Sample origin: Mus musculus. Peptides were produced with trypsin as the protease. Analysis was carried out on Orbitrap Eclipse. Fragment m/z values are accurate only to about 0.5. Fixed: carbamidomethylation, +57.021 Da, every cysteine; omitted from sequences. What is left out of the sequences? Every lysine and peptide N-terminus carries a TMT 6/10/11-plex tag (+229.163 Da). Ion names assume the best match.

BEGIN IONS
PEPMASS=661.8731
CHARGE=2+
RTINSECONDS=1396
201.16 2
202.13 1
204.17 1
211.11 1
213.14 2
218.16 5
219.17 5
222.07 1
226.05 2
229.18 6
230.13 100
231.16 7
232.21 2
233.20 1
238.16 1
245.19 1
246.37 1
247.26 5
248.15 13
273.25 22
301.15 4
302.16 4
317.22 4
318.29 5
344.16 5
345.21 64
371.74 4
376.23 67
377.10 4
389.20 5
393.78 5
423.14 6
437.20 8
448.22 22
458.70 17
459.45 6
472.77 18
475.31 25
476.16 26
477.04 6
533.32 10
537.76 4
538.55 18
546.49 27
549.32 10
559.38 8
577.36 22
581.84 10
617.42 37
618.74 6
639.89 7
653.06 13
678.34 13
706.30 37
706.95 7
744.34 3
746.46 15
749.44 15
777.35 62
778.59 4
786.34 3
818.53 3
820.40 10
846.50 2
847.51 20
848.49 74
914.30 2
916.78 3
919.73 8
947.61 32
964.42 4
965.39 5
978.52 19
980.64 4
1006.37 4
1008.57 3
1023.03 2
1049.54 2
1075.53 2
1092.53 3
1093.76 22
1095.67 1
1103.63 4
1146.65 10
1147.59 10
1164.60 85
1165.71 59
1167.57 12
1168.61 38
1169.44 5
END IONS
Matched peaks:
- 376.23: y1
- 475.31: y2
- 546.49: y3
- 617.42: y4
- 746.46: y5
- 847.51: y6
- 978.52: y7
- 345.21: b1
- 476.16: b2
- 577.36: b3
- 706.30: b4
- 777.35: b5
- 848.49: b6
- 947.61: b7
- 559.38: b3-18
- 317.22: a1
- 448.22: a2
- 549.32: a3
- 678.34: a4
- 820.40: a6
- 653.06: prec-18^2
- 377.10: y1 M+1
- 477.04: b2 M+1
What it could be:
1) DMTEAAVK 99%
Chemical formula: C51[13C]8H101N11[15N]2O18S | Calculated mass: 1321.7317 Da | Precursor mass error: -0.1 ppm | Intensity explained: 49% | From protein: Alkaline phosphatase (Akp3, F8VQM0) | Position in protein: 309-316 | Taxon: Mus musculus | Stretches of unproven order: none